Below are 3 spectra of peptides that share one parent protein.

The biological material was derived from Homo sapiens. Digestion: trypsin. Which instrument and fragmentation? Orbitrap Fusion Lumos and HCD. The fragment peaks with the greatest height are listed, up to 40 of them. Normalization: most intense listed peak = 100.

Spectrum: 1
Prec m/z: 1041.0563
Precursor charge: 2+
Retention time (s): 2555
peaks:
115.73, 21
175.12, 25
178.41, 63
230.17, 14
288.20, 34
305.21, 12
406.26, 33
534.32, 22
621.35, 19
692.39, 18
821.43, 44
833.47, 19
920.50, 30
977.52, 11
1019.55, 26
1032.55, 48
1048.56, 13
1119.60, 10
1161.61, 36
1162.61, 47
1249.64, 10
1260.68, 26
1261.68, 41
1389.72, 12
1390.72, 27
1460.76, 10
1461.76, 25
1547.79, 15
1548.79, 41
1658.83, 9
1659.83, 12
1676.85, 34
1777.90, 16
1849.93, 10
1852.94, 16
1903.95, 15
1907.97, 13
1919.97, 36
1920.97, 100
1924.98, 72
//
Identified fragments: 175.12 y1; 288.20 y2; 305.21 intact tag; 406.26 b1; 534.32 b2; 621.35 b3; 692.39 b4; 821.43 b5; 833.47 y7; 920.50 b6; 977.52 b7; 1032.55 precursor-NH3++; 1048.56 b8; 1119.60 b9; 1161.61 y11; 1162.61 y11 isotope; 1260.68 y12; 1389.72 y13; 1460.76 y14; 1547.79 y15; 1658.83 y16-NH3; 1659.83 y16-NH3 isotope
Best candidate: [+304.2071]-TQSAEVGAAETTLTELR (99%)

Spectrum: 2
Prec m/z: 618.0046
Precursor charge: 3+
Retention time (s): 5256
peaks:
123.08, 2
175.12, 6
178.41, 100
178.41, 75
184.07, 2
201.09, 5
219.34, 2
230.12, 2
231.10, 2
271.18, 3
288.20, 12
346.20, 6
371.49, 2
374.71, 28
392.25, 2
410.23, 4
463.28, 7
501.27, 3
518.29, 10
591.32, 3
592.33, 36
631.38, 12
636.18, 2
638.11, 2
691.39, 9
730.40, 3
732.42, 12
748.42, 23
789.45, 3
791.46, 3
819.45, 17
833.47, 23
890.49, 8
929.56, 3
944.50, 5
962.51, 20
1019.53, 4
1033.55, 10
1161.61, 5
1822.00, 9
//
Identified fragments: 175.12 y1; 201.09 int. AE; 231.10 int. ET; 271.18 y2-NH3; 288.20 y2; 392.25 b1; 463.28 b2; 501.27 y4-NH3; 518.29 y4; 592.33 b3; 631.38 y5; 691.39 b4; 730.40 b5-H2O; 732.42 y6; 748.42 b5; 791.46 a6; 819.45 b6; 833.47 y7; 890.49 b7; 944.50 y8-H2O; 962.51 y8; 1019.53 b8; 1033.55 y9; 1161.61 y11
Best candidate: [+304.2071]-SAEVGAAETTLTELR (99%)

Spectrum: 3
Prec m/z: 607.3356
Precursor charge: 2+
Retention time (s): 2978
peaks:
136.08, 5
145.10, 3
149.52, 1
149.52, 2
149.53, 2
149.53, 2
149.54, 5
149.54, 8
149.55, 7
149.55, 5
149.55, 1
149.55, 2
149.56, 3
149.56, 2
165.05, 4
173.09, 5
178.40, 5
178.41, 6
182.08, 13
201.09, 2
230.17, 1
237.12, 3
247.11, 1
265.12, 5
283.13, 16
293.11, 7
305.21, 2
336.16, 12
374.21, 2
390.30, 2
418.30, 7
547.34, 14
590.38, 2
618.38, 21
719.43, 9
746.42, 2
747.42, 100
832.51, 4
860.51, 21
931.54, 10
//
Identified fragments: 136.08 Imm-Y; 145.10 int. AT-CO; 173.09 int. AT; 182.08 y1; 201.09 int. EA; 265.12 y2-H2O; 283.13 y2; 305.21 intact tag; 336.16 y3-H2O; 390.30 a1; 418.30 b1; 547.34 b2; 590.38 a3; 618.38 b3; 719.43 a4; 747.42 b4; 832.51 a5; 860.51 b5; 931.54 b6
Best candidate: [+304.2071]-LEAEIATY (99%)

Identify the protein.
Keratin, type I cytoskeletal 18 (KRT18, P05783).

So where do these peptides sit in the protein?
TQSAEVGAAETTLTELR (284-300), SAEVGAAETTLTELR (286-300), LEAEIATY (373-380).

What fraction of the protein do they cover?
They cover 25 of 430 residues (6%).